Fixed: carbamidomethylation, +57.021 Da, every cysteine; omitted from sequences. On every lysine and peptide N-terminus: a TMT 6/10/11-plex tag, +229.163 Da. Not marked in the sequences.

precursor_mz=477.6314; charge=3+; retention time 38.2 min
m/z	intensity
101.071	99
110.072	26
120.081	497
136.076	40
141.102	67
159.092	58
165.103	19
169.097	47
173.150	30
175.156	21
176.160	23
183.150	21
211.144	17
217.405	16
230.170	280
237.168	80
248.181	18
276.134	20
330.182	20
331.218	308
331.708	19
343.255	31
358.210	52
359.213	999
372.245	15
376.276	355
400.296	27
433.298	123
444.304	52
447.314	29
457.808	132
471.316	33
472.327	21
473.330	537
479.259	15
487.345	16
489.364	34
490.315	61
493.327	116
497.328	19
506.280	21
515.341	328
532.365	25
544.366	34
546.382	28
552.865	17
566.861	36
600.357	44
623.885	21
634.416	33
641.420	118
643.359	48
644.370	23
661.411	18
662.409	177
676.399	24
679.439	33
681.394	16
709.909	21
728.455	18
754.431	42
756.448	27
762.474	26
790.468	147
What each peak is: 376.276 (y1 +K) | 473.330 (y2 +P) | 237.168 (y2++) | 544.366 (y3 +A) | 641.420 (y4 +P) | 343.255 (b1 +L) | 444.304 (b2 +T) | 515.341 (b3 +A) | 662.409 (b4 +F) | 790.468 (b5 +Q) | 497.328 (b3-H2O) | 487.345 (a3) | 634.416 (a4) | 762.474 (a5) | 141.102 (int(PA-CO)) | 169.097 (int(PA)) | 276.134 (int(FQ)) | 101.071 (Imm-Q) | 120.081 (Imm-F) | 230.170 (cleaved tag)
Peptide: LTAFQPAPK
How sure: 99%
PTMs: only the fixed ones
Elemental formula: C62[13C]8H113N13[15N]2O16
Precursor error: +1.7 ppm
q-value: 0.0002
Protein match: Pyrroline-5-carboxylate reductase (Pycr1, A0ABK0LMJ1)
Residues: 182-190
Protein's organism: Rattus norvegicus

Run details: The sample is from Rattus norvegicus. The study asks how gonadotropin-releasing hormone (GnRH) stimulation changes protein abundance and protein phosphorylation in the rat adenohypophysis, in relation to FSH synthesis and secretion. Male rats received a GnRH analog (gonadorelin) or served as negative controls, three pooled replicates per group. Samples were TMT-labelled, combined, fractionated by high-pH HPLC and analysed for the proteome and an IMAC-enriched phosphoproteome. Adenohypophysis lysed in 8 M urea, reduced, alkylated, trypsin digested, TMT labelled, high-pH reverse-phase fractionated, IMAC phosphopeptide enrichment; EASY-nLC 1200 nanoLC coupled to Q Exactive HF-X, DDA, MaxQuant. Protease: trypsin. The peptide ions were fragmented by HCD.